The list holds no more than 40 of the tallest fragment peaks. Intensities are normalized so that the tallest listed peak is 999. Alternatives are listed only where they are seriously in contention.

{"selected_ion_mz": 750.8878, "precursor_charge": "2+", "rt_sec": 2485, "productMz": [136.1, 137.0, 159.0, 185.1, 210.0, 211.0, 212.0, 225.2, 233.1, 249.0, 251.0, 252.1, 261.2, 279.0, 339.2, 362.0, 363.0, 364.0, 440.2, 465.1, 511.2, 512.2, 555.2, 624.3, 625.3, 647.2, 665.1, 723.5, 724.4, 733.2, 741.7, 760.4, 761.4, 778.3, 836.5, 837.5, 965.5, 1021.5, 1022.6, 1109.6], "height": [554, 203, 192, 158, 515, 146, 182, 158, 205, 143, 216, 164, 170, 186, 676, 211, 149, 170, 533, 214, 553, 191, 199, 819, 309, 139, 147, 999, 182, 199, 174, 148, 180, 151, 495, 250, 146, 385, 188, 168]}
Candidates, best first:
  YDNSGQIVIATPGR(+10) 0.99
Modified residues: a heavy SILAC label on R14 | Molecular formula: C58[13C]6H103N15[15N]4O22 | Calculated monoisotopic mass: 1499.7608 Da | Backbone bonds with an ion: 10 of 13 | Source protein: ATP-dependent RNA helicase MAK5 (MAK5, P38112) | Residues: 296-309 | Organism: Saccharomyces cerevisiae | Neutral mass: 1499.761 Da | Residues the ladder does not order: Y1-D2, G5-Q6, P12-G13
Fragment assignments:
| m/z | ion |
|---|---|
| 185.1 | y(1) |
| 225.2 | y(2)-NH3 |
| 251.0 | a(2) |
| 261.2 | b(2)-H2O |
| 279.0 | b(2) |
| 339.2 | y(3) |
| 440.2 | y(4) |
| 511.2 | y(5) |
| 512.2 | y(5) iso1 |
| 555.2 | y(11)^2 |
| 624.3 | y(6) |
| 625.3 | y(6) iso1 |
| 647.2 | b(6)-H2O |
| 665.1 | b(6) |
| 723.5 | y(7) |
| 724.4 | y(7) iso1 |
| 741.7 | prec-H2O^2 |
| 760.4 | b(7)-H2O |
| 778.3 | b(7) |
| 836.5 | y(8) |
| 837.5 | y(8) iso1 |
| 1021.5 | y(10) |
| 1022.6 | y(10) iso1 |

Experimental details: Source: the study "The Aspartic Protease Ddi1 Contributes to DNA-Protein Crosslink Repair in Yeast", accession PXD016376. Sample organism: Saccharomyces cerevisiae. Chromatin pellets in 8 M urea, reduced/alkylated, Benzonase plus LysC then trypsin digestion, C18 desalting; 50 cm C18 nano-LC (nLC1000) on Orbitrap Fusion, HCD/EThcD fragmentation, ion-trap MS/MS, SILAC quantification. Digestion protease: trypsin. Spectra were recorded on Orbitrap Fusion using HCD fragmentation. Low-resolution MS/MS; allow 0.5 m/z on fragment masses.